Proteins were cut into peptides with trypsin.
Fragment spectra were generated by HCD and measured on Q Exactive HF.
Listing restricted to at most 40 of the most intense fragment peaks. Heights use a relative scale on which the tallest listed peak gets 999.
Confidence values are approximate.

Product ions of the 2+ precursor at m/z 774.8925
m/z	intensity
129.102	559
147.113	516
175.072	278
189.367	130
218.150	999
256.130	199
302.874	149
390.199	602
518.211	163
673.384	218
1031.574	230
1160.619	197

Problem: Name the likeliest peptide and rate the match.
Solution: SSVDETEKLAVGDAK
Probability correct: 99%

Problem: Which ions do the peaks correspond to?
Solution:
m/z 147.113: y1
m/z 218.150: y2
m/z 390.199: y4
m/z 673.384: y7
m/z 1031.574: y10
m/z 1160.619: y11
m/z 175.072: b2
m/z 518.211: b5
m/z 129.102: y1-H2O
m/z 256.130: b3-H2O

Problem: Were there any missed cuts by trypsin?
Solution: 1 (after K8).